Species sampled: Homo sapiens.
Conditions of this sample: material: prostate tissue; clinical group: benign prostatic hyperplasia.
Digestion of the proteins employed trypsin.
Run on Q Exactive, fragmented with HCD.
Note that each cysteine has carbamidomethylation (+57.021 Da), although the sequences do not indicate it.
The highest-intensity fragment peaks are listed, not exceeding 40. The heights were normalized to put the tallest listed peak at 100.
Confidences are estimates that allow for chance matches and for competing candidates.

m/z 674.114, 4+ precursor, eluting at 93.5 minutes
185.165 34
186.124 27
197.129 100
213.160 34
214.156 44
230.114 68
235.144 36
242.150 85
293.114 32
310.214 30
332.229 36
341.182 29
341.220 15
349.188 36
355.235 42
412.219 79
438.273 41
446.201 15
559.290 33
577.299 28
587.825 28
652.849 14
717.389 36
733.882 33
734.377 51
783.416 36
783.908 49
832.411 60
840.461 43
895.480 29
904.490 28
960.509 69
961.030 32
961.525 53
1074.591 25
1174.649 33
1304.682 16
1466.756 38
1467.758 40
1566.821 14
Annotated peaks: 332.229: y3 +GKK; 717.389: y6 +QQE; 832.411: y7 +D; 960.509: y8 +K; 1174.649: y10 +TL; 587.825: y10^2+; 1466.756: y12 +YE; 733.882: y12^2+; 783.416: y13^2+ +V; 904.490: y15^2+ +Q[Deamidated]I; 961.030: y16^2+ +I; 230.114: b3 +TGA; 577.299: b6 +FSI; 895.480: y15-18^2+; 446.201: b5-18; 559.290: b6-18; 310.214: int IPV; 734.377: y12^2+ isotope; 961.525: y16^2+ isotope; 1467.758: y12 isotope
Peptide: TGAFSIPVIQ[Deamidated]IVYETLKDQQEGKK
ID confidence: 0.55
Lower-ranked matches: other (prob. 0.45)